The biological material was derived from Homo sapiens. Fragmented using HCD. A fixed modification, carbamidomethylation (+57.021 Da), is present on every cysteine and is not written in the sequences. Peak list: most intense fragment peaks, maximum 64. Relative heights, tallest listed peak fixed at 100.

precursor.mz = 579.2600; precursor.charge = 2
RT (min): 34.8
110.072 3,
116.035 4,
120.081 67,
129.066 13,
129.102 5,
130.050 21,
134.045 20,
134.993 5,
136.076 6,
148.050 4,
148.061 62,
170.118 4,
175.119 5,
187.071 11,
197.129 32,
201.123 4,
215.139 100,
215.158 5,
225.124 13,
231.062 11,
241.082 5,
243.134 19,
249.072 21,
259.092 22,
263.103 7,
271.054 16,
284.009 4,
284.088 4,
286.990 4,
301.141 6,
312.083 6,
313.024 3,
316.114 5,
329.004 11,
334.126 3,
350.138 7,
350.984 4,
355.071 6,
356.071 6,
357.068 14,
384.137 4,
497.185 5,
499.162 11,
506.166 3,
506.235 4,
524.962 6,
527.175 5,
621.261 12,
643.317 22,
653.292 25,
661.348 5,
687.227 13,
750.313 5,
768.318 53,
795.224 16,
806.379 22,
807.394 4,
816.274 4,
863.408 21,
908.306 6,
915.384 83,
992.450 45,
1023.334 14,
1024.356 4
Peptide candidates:
1) EIFDRYGEE (prob. 0.99)
Error: +1.5 ppm; Backbone bonds with an ion: 6 of 8; Species: Homo sapiens
Interpreted peaks: imm(F) at 120.081, y1-H2O at 130.050, imm(Y) at 136.076, y1 at 148.061, internal GE at 187.071, a2 at 215.139, b2-H2O at 225.124, b2 at 243.134, y2-H2O at 259.092, internal FD at 263.103, y3-H2O at 316.114, y3 at 334.126, internal YGE at 350.138, y4 at 497.185, internal RYGE at 506.235, b5-H2O at 643.317, y5 at 653.292, y6-H2O at 750.313, y6 at 768.318, b6-H2O at 806.379, b7-H2O at 863.408, y7 at 915.384, b8-H2O at 992.450